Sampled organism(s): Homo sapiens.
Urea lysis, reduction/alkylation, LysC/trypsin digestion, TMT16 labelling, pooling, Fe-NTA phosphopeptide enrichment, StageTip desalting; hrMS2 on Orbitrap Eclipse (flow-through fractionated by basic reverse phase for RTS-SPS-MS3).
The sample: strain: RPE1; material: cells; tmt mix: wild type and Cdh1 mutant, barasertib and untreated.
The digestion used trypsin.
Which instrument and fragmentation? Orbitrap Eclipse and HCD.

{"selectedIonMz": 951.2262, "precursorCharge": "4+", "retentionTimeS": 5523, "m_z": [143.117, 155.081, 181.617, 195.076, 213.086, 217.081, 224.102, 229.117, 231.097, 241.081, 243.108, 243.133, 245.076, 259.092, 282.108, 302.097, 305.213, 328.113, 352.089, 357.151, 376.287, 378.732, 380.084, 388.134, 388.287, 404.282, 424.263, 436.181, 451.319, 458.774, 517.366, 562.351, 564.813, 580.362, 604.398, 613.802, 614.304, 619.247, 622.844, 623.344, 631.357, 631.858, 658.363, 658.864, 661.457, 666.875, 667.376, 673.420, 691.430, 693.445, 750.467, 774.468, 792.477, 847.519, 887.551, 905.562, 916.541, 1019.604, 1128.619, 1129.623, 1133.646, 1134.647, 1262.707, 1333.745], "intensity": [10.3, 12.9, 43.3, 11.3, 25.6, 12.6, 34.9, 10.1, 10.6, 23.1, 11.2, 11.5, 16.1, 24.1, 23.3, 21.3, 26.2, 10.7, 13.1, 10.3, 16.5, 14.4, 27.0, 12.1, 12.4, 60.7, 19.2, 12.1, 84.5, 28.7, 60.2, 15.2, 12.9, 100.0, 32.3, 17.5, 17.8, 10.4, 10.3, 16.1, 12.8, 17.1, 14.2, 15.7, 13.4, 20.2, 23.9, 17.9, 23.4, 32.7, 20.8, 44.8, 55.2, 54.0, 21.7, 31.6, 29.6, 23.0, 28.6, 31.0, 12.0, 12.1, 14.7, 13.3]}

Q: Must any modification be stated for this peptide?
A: Yes; a TMTpro tag on the N-terminus, phosphorylation on S24 and a TMTpro tag on K29.

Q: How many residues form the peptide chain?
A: 29 amino acid residues.

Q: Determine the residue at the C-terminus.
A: Lysine (K).

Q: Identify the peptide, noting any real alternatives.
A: [TMTpro]-VLSSTINNQAVETDEGIEEEIPDS[Phospho]PGIEK[TMTpro]
Assignment confidence: 0.99
Other candidates: -

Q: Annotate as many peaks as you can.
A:
mz,ion
155.08,PG internal
213.09,PD internal
217.08,TD internal
229.12,VE internal
231.10,ET internal
241.08,EE-H2O internal
243.11,NQ internal
243.13,IE internal
245.08,DE internal
259.09,EE internal
302.10,DEG internal
305.21,intact tag
357.15,NNQ internal
376.29,a1
380.08,PDS[Phospho] internal
388.13,EEE internal
404.28,b1
424.26,y5^2+
451.32,y1
458.77,y6-H3PO4^2+
517.37,b2
562.35,y2-H2O
564.81,y8-H3PO4^2+
580.36,y2
604.40,b3
613.80,y8^2+
614.30,y8^2+ iso1
673.42,b4-H2O
691.43,b4
693.45,y3
750.47,y4
774.47,b5-H2O
792.48,b5
847.52,y5
887.55,b6-H2O
905.56,b6
916.54,y6-H3PO4
1019.60,b7
1128.62,y8-H3PO4
1129.62,y8-H3PO4 iso1
1133.65,b8
1134.65,b8 iso1

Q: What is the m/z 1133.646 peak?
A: The peak at m/z 1133.646 belongs to b8, i.e. the first 8 residues (VLSSTINN), charge 1+.

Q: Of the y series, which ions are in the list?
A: y1, y2, y3, y4, y5 and y8.

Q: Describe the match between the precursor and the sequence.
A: The calculated value is m/z 951.2258, and the resulting error is +0.4 ppm.

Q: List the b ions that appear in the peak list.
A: b1, b2, b3, b4, b5, b6, b7 and b8.